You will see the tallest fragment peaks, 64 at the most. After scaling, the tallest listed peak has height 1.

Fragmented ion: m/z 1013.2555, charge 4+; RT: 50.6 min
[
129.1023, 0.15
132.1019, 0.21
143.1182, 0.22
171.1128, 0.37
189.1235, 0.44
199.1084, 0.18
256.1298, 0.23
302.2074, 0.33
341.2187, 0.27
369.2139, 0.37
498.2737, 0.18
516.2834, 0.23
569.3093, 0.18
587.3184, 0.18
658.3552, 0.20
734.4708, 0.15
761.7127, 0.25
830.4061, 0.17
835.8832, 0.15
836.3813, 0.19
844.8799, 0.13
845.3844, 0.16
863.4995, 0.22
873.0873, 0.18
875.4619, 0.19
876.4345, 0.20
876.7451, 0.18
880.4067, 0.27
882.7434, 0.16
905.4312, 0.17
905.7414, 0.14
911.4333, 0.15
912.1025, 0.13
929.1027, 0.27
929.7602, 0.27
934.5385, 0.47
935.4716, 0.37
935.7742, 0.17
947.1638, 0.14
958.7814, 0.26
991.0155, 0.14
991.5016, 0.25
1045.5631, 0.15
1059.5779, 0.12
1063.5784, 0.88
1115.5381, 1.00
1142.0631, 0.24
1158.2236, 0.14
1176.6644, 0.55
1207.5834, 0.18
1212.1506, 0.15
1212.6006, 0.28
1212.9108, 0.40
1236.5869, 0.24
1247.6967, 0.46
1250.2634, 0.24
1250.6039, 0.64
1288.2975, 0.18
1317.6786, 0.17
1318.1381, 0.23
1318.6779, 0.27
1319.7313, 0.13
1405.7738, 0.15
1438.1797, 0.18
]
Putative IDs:
1. TPGLFAAGDVADPHYRQAISSAGMGC[Propionamide]SAAIEAERYLLGL: likely, 70%
2. something else: long shot, 30%
Measured neutral mass: 4048.993 Da
Labelled peaks:
132.10 → y1
171.11 → a2
189.12 → y2
199.11 → b2
256.13 → b3
302.21 → y3
341.22 → a4
369.21 → b4
498.27 → b5-H2O
516.28 → b5
569.31 → b6-H2O
587.32 → b6
658.36 → b7
761.71 → b23^3
830.41 → b9
863.50 → y7
911.43 → b27^3
934.54 → y8
958.78 → b29^3
1045.56 → y9-H2O
1063.58 → y9
1115.54 → b12
1142.06 → b23^2
1158.22 → b34^3
1176.66 → y10
1207.58 → b24^2
1212.60 → b13
1247.70 → y11
1250.26 → b36^3
1250.60 → b36^3 iso1
1405.77 → y13

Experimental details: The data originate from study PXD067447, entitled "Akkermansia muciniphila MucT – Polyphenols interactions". Source species: Akkermansia muciniphila ATCC BAA-835. The sample: strain: MucT (ATCC BAA-835); material: cells; medium: basal medium; treatment: vehicle control; time: 12 h. Enzyme used for proteolysis: trypsin. How were the spectra acquired? On Orbitrap Exploris 480, using HCD.